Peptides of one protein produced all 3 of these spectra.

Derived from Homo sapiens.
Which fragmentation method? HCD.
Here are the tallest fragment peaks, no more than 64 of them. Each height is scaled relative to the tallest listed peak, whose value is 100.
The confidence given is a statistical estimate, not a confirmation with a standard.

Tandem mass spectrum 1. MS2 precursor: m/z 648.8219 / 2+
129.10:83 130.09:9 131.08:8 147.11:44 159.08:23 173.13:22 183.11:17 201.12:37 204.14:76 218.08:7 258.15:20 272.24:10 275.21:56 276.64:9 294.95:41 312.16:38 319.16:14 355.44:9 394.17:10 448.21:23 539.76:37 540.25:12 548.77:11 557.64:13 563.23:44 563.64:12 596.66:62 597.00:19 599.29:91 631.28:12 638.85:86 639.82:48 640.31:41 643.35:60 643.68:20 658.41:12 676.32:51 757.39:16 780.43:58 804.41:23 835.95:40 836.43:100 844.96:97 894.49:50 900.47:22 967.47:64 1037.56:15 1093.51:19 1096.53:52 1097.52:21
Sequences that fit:
- VTEYKIDEDGK | 99%
Peak annotations:
- y1, 147.11
- y2, 204.14
- y3, 319.16
- y4, 448.21
- y5, 563.23
- y6, 676.32
- y7, 804.41
- y8, 967.47
- y9, 1096.53
- y9²⁺, 548.77
- y10²⁺, 599.29
- b2, 201.12
- b9, 1093.51
- y1-H2O, 129.10
- y1-NH3, 130.09
- y9-H2O²⁺, 539.76
- y9-NH3²⁺, 540.25
- b2-H2O, 183.11
- b3-H2O, 312.16
- a2, 173.13
- parent-H2O²⁺, 639.82
- parent-NH3²⁺, 640.31

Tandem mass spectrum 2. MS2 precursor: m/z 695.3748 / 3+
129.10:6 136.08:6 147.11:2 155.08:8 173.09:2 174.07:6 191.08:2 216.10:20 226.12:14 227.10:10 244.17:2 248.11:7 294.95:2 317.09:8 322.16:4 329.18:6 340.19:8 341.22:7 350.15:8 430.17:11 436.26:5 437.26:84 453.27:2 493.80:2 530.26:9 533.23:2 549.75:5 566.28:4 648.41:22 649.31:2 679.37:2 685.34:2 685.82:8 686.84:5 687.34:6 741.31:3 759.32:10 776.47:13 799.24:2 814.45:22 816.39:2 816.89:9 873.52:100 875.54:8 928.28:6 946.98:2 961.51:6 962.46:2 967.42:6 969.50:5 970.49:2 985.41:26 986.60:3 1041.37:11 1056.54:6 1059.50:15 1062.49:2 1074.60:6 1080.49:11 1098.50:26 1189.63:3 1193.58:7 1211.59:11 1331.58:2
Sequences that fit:
- ATGDTSPEPELLPGAPLPPPK | 99%
Peak annotations:
- y1, 147.11
- y2, 244.17
- y3, 341.22
- y6, 648.41
- y8, 776.47
- y9, 873.52
- y9²⁺, 437.26
- y10, 986.60
- y10²⁺, 493.80
- b2, 173.09
- b6, 533.23
- b8, 759.32
- b10, 985.41
- b11, 1098.50
- b12, 1211.59
- y1-H2O, 129.10
- b2-H2O, 155.08
- b8-H2O, 741.31
- b11-H2O, 1080.49
- b12-H2O, 1193.58
- internal-PGA, 226.12
- internal-PE, 227.10
- internal-PEL, 340.19
- internal-PGAPL, 436.26
- internal-PELL, 453.27
- internal-PEPEL, 566.28
- internal-PEPELL, 679.37

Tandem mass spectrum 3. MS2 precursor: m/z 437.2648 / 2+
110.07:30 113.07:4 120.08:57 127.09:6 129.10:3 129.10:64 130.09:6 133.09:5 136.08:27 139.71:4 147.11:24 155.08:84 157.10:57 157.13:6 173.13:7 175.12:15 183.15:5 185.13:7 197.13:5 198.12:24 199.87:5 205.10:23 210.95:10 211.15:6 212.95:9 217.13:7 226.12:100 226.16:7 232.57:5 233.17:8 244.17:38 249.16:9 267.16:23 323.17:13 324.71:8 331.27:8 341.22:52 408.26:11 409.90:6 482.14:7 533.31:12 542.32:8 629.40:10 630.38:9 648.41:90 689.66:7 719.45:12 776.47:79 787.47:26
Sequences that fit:
- PGAPLPPPK | 99%
Peak annotations:
- y1, 147.11
- y2, 244.17
- y3, 341.22
- y6, 648.41
- y6²⁺, 324.71
- y7, 719.45
- y8, 776.47
- b2, 155.08
- b3, 226.12
- b4, 323.17
- b6, 533.31
- y1-H2O, 129.10
- y1-NH3, 130.09
- y2-H2O, 226.16
- a2, 127.09
- a3, 198.12
- internal-PL-CO, 183.15
- internal-PL, 211.15

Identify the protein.
Eukaryotic translation initiation factor 3 subunit G (EIF3G, O75821).

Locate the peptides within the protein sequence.
ATGDTSPEPELLPGAPLPPPK (37-57), PGAPLPPPK (49-57), VTEYKIDEDGK (67-77).

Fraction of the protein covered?
Residue count: 32 covered of 320 total (10%).